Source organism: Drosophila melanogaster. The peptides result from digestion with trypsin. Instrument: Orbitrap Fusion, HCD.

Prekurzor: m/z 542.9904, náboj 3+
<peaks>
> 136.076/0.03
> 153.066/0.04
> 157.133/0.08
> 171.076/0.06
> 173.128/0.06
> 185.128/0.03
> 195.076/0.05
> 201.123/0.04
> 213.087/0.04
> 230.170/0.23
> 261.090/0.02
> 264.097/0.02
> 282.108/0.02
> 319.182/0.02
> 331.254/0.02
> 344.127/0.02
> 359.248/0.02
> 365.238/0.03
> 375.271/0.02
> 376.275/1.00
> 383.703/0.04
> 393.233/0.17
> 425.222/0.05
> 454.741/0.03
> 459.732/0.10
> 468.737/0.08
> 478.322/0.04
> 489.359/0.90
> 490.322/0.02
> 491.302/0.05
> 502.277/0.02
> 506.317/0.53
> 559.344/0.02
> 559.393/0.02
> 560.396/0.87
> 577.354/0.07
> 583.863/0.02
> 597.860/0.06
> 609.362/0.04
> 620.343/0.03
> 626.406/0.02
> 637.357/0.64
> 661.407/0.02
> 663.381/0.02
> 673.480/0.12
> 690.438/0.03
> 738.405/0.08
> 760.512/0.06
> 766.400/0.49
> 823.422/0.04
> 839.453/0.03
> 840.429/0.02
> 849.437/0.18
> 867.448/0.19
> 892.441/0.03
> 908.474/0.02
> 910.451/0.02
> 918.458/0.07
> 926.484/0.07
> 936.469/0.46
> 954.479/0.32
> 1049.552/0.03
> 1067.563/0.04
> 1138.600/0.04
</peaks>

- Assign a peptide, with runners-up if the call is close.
  - [TMT6plex]-YLMETSLAIK[TMT6plex] - near certain, 99%

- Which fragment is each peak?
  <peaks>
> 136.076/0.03 immonium Y
> 153.066/0.04 ?
> 157.133/0.08 int LA-CO
> 171.076/0.06 ?
> 173.128/0.06 int SL-CO
> 185.128/0.03 int LA
> 195.076/0.05 ?
> 201.123/0.04 int SL
> 213.087/0.04 ?
> 230.170/0.23 intact tag
> 261.090/0.02 int ME
> 264.097/0.02 ?
> 282.108/0.02 ?
> 319.182/0.02 ?
> 331.254/0.02 ?
> 344.127/0.02 ?
> 359.248/0.02 y1-NH3
> 365.238/0.03 a1
> 375.271/0.02 ?
> 376.275/1.00 y1
> 383.703/0.04 ?
> 393.233/0.17 b1
> 425.222/0.05 ?
> 454.741/0.03 ?
> 459.732/0.10 ?
> 468.737/0.08 ?
> 478.322/0.04 a2
> 489.359/0.90 y2
> 490.322/0.02 ?
> 491.302/0.05 ?
> 502.277/0.02 ?
> 506.317/0.53 b2
> 559.344/0.02 ?
> 559.393/0.02 ?
> 560.396/0.87 y3
> 577.354/0.07 ?
> 583.863/0.02 ?
> 597.860/0.06 ?
> 609.362/0.04 a3
> 620.343/0.03 ?
> 626.406/0.02 ?
> 637.357/0.64 b3
> 661.407/0.02 ?
> 663.381/0.02 ?
> 673.480/0.12 y4
> 690.438/0.03 ?
> 738.405/0.08 a4
> 760.512/0.06 y5
> 766.400/0.49 b4
> 823.422/0.04 ?
> 839.453/0.03 a5
> 840.429/0.02 ?
> 849.437/0.18 b5-H2O
> 867.448/0.19 b5
> 892.441/0.03 ?
> 908.474/0.02 ?
> 910.451/0.02 ?
> 918.458/0.07 ?
> 926.484/0.07 a6
> 936.469/0.46 b6-H2O
> 954.479/0.32 b6
> 1049.552/0.03 b7-H2O
> 1067.563/0.04 b7
> 1138.600/0.04 b8
</peaks>

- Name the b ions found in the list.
  b1, b2, b3, b4, b5, b6, b7 and b8.